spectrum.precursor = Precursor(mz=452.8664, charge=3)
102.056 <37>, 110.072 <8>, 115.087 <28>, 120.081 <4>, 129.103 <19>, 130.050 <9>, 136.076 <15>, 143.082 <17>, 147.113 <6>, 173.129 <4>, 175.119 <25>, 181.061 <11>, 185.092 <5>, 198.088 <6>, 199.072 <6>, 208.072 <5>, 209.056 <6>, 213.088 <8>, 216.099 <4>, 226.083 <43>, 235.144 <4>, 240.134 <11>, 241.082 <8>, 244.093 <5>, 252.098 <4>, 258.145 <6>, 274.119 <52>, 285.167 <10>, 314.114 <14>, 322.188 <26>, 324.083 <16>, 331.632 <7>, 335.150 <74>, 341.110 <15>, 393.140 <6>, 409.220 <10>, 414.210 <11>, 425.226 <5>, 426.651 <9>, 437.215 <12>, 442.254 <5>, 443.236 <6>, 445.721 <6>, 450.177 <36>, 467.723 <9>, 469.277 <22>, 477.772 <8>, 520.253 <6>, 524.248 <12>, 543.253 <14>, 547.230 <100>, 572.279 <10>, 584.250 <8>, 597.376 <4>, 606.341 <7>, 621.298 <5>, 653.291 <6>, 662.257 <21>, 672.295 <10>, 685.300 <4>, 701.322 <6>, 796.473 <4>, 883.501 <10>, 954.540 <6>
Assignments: {"175.119": "y_1", "322.188": "y_2", "437.215": "y_3", "584.250": "y_4", "685.300": "y_5", "285.167": "b_2", "414.210": "b_3", "543.253": "b_4", "672.295": "b_5", "520.253": "y_4-CH4SO", "621.298": "y_5-CH4SO", "102.056": "E immonium", "120.081": "F immonium"}
Peptide: RQEEETM[+15.9949]DFR (high, 90%)
Molecular formula: C54H85N17O22S; Theoretical neutral mass: 1355.5776 Da; Bonds covered: 8 of 9; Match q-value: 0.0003; From protein: RAC-alpha serine/threonine-protein kinase (Akt1, P31750); Position in protein: 112-121; Taxon: Mus musculus; Precursor neutral mass: 1355.577 Da; Order taken from the database: R1-Q2
Likely co-fragmented peptide: RQGTEEEDSFR (3+, m/z 451.87): y_3 409.220, b_4 443.236, y_4 524.248, b_5 572.279, y_5 653.291, b_6 701.322

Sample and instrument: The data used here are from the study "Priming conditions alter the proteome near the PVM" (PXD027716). Species: Mus musculus. Methanol-fixed infected cells (2 h post-infection) stained for GBP2 and T. gondii; AutoSTOMP 2-photon photo-biotinylation of target regions; urea/SDS lysis, streptavidin bead enrichment, SDS elution, trypsin digestion; label-free LC-MS/MS on Q Exactive HF. Conditions of this sample: strain: T. gondii ME49 expressing GFP and luciferase; material: bone marrow-derived dendritic cells; treatment: Toxoplasma gondii infection; time: 2 h post-infection. Proteolysis: trypsin. MS instrument: Q Exactive HF | fragmentation: HCD.